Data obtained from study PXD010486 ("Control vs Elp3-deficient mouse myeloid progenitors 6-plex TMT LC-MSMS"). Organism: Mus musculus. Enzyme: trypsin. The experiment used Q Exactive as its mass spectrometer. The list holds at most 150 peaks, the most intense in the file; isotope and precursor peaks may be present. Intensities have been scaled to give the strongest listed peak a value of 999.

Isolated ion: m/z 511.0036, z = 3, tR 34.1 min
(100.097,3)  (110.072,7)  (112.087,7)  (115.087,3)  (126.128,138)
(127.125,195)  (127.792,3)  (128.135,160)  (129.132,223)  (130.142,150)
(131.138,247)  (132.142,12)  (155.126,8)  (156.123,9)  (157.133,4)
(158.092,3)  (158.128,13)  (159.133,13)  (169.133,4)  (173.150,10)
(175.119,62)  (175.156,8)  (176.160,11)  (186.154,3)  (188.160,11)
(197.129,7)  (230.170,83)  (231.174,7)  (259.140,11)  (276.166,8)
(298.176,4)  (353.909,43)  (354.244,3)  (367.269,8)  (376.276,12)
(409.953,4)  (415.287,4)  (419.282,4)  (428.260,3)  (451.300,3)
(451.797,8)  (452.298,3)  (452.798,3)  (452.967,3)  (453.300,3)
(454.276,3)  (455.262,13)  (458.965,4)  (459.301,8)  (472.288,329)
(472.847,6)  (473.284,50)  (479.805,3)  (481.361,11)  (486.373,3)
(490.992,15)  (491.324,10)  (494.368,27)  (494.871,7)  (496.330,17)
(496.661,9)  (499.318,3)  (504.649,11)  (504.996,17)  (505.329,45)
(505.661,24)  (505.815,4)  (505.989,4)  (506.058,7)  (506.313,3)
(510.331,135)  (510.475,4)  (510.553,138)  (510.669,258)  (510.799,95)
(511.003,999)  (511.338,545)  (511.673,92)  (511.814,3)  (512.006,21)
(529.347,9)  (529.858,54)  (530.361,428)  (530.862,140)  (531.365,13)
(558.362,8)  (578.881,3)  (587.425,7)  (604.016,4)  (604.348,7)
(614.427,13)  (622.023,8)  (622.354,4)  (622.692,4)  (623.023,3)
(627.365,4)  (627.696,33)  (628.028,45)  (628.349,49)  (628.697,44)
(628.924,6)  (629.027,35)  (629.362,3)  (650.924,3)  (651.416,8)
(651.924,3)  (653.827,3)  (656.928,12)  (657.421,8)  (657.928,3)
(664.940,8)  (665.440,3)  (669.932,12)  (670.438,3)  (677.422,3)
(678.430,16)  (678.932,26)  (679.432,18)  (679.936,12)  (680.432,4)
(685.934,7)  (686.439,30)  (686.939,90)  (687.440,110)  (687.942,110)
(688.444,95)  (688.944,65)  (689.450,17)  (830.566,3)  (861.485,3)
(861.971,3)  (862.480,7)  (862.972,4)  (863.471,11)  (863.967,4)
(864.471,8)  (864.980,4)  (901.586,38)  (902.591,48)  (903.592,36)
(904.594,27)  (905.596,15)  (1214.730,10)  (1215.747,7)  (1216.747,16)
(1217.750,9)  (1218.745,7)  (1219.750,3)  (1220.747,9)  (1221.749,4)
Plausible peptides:
- [TMT6plex]-K[TMT6plex]K[TMT6plex]DPVTR (fairly high, 95%)
Error: +1.8 ppm; Explained intensity: 63%; Protein match: Oxysterol-binding protein 1 (Osbp, Q3B7Z2); Species: Mus musculus; Precursor neutral mass: 1529.989 Da; Residues the ladder does not order: none
Ion assignments: 175.119 y_1; 276.166 y_2; 472.288 y_4; 587.425 b_1; 472.847 b_2 2+; 530.361 b_3 2+; 578.881 b_4 2+; 158.092 y_1-NH3; 259.140 y_2-NH3; 454.276 y_4-H2O; 455.262 y_4-NH3; 504.996 precursor-H2O 3+; 505.329 precursor-NH3 3+; 511.003 precursor 3+; 169.133 int(PV-CO); 197.129 int(PV); 298.176 int(PVT); 112.087 immonium R-NH3; 230.170 intact tag; 126.128 reporter; 127.125 reporter; 128.135 reporter; 129.132 reporter; 130.142 reporter; 131.138 reporter; 132.142 reporter isotope; 231.174 intact tag isotope; 505.661 precursor-NH3 3+ isotope; 511.338 precursor 3+ isotope; 511.673 precursor 3+ 2nd isotope; 512.006 precursor 3+ 3rd isotope; 530.862 b_3 2+ isotope; 531.365 b_3 2+ 2nd isotope